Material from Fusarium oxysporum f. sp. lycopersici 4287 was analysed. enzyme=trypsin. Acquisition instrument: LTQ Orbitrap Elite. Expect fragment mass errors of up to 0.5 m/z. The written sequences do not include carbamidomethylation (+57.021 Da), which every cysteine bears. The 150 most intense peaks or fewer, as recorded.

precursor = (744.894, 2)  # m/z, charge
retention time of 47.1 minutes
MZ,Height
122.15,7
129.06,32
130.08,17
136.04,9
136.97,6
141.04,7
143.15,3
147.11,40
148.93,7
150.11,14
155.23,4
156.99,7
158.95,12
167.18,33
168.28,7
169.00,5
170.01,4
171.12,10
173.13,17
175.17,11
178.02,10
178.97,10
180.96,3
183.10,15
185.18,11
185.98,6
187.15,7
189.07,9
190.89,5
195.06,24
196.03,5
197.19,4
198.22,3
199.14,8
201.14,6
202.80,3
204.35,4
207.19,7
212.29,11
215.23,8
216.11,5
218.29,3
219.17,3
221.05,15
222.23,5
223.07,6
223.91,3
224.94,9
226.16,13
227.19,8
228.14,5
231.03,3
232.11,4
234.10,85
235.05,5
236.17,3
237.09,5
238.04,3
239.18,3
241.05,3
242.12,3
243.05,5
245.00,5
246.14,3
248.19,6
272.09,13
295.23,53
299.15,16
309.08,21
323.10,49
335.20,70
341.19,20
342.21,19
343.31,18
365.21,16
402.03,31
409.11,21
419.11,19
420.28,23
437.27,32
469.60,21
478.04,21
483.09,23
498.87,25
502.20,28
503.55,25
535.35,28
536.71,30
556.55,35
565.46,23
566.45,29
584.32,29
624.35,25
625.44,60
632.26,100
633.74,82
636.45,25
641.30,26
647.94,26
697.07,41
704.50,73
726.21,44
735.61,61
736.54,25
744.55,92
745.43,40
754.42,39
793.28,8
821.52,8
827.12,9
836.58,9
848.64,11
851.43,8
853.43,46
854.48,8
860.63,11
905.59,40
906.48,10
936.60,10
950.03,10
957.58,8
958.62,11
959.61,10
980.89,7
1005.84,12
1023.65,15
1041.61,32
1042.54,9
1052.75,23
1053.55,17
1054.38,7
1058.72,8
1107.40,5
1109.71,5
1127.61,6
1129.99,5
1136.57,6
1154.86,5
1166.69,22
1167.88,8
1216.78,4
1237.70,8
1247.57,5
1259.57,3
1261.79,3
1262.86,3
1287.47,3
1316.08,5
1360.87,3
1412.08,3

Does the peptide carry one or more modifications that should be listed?
No, nothing to report.

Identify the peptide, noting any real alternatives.
GAGHNFGIVTSITSK
Confidence: 99%
Other contenders: none in contention

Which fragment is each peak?
b2+ 129.06; y1+ 147.11; y2+ 234.10; a4+ 295.23; b4+ 323.10; y3+ 335.20; b5-H2O+ 419.11; b5-NH3+ 420.28; b5+ 437.27; y5+ 535.35; b6+ 584.32; b7-NH3+ 624.35; y6+ 636.45; b7+ 641.30; b8+ 754.42; y8+ 848.64; b9+ 853.43; b9+ iso1 854.48; y9+ 905.59; y9+ iso1 906.48; b11+ 1041.61; b11+ iso1 1042.54; y10+ 1052.75; b12-H2O+ 1136.57; y11+ 1166.69; y11+ iso1 1167.88; b13-H2O+ 1237.70; y13+ 1360.87